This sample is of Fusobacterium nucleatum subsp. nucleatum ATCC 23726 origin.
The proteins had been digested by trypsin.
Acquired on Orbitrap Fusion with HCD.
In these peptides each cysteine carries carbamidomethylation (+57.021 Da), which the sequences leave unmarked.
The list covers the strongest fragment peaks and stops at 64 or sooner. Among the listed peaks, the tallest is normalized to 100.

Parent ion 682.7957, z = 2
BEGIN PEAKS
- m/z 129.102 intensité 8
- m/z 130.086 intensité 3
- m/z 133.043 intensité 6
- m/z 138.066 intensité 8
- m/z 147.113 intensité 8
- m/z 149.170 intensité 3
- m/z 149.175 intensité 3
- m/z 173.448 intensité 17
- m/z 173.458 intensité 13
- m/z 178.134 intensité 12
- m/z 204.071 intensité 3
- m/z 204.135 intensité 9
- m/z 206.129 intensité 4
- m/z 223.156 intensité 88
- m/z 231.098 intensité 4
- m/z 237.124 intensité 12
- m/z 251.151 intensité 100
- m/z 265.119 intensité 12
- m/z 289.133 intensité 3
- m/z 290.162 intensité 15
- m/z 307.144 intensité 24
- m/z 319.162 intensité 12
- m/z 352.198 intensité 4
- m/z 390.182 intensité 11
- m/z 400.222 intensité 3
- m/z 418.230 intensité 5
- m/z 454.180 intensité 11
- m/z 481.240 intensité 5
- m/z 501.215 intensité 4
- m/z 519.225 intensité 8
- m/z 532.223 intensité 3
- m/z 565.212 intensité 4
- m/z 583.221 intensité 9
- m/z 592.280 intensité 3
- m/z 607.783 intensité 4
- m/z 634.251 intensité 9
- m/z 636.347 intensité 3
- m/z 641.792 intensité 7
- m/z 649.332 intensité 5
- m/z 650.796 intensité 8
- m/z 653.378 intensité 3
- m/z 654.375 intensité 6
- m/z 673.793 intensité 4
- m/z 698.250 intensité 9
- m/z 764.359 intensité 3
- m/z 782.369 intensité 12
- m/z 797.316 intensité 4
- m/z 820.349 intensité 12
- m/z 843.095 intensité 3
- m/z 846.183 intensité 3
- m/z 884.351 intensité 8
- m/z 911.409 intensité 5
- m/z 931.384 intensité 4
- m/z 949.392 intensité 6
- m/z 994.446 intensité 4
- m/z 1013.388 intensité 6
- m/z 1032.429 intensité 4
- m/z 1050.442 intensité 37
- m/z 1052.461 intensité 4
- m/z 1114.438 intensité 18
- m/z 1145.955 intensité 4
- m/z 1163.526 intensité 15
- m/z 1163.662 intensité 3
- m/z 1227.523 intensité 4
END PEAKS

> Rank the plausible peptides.
HLTESVDEM[Oxidation]CK [secure]

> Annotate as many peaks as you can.
* 129.102 = y1-H2O
* 130.086 = y1-NH3
* 133.043 = Imm-C(cam)
* 147.113 = y1
* 223.156 = a2
* 231.098 = int(TE)
* 251.151 = b2
* 289.133 = y2-H2O
* 307.144 = y2
* 352.198 = b3
* 390.182 = y3-CH4SO
* 454.180 = y3
* 481.240 = b4
* 519.225 = y4-CH4SO
* 565.212 = y4-H2O
* 583.221 = y4
* 634.251 = y5-CH4SO
* 649.332 = b6-H2O
* 650.796 = precursor-CH4SO(2+)
* 673.793 = precursor-H2O(2+)
* 698.250 = y5
* 764.359 = b7-H2O
* 782.369 = b7
* 797.316 = y6
* 820.349 = y7-CH4SO
* 884.351 = y7
* 911.409 = b8
* 949.392 = y8-CH4SO
* 994.446 = b9-CH4SO
* 1013.388 = y8
* 1050.442 = y9-CH4SO
* 1114.438 = y9
* 1163.526 = y10-CH4SO
* 1227.523 = y10

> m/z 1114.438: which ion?
The peak at m/z 1114.438 is the ion y9, which here means the last 9 residues (TESVDEMCK), charge 1+.